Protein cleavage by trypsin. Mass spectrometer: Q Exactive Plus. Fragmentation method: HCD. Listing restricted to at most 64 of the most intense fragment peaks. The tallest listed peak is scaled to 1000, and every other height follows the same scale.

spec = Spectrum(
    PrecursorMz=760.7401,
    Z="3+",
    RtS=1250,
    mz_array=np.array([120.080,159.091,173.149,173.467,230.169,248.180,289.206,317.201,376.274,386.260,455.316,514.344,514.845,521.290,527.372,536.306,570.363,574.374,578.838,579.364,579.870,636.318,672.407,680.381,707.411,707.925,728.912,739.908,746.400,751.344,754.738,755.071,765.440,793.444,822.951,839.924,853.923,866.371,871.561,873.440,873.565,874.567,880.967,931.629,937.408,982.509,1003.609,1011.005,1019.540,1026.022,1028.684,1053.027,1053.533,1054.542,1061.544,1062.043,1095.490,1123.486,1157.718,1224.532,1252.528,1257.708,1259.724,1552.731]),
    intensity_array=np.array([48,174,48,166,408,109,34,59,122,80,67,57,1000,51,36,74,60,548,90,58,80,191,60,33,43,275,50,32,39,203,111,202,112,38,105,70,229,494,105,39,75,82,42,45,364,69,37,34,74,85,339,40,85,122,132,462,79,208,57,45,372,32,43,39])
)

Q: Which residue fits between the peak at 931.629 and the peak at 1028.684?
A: Peak-to-peak difference 97.055; matches proline (P), residue mass 97.053.

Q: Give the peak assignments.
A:
mz,ion
120.08,immonium F
159.09,immonium W
230.17,whole tag
289.21,a1
317.20,b1
376.27,y1
455.32,internal PK[TMT6plex]
514.85,y5++
521.29,b3
570.36,y6-H2O++
574.37,y3
579.36,y6++
579.87,y6++ isotope
636.32,b4
672.41,y7++
707.93,y8++
751.34,b5
754.74,precursor-H2O+++
755.07,precursor-NH3+++
765.44,y9++
822.95,y10++
853.92,b11++
866.37,b6
931.63,y4
937.41,b7
982.51,y13++
1028.68,y5
1095.49,a8
1123.49,b8
1157.72,y6
1224.53,a9
1252.53,b9

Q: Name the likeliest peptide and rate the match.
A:
#1 [TMT6plex]-SGFDDDAWEPK[TMT6plex]PTK[TMT6plex], 99%